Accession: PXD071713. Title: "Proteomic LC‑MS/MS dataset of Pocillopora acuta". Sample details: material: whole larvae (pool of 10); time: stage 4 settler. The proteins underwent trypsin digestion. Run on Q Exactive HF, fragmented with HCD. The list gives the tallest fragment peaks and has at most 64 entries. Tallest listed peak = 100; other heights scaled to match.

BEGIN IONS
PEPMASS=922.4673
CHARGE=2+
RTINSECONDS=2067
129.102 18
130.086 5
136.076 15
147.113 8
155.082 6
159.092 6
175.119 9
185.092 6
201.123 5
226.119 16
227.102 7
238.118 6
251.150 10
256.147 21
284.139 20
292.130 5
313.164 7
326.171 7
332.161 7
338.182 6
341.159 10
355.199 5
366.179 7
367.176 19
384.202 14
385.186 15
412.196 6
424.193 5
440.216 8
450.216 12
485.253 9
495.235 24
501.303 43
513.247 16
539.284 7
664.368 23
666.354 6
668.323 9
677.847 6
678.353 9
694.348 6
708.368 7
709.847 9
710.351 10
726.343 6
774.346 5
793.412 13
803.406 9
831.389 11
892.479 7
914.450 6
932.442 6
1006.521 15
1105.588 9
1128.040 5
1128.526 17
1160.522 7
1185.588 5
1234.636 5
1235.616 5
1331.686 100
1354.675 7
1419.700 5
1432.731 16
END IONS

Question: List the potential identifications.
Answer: AGPWTPEVNVEYPSAVK
Conf.: very high

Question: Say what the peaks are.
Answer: y_1 (147.113), y_5 (501.303), y_6 (664.368), y_7 (793.412), y_8 (892.479), y_9 (1006.521), y_10 (1105.588), y_11 (1234.636), y_12 (1331.686), y_13 (1432.731), b_3 (226.119), b_4 (412.196), b_5 (513.247), y_1-H2O (129.102), y_1-NH3 (130.086), b_5-H2O (495.235), a_4 (384.202), a_5 (485.253), GP internal (155.082), PS internal (185.092), PE internal (227.102), PW-CO internal (256.147), PW internal (284.139), PEV internal (326.171), GPW internal (341.159), PSAV internal (355.199), PWT-H2O internal (367.176), PWT internal (385.186), PEVN internal (440.216), PEVNV internal (539.284), PEVNVE internal (668.323), PWTPEV internal (710.351), imm(Y) (136.076), imm(W) (159.092)

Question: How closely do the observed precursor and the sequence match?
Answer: The error is +2.6 ppm relative to the theoretical m/z of 922.4649.

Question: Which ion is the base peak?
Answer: The peak at m/z 1331.686 is the ion y_12, which here means the last 12 residues (PEVNVEYPSAVK), charge 1+.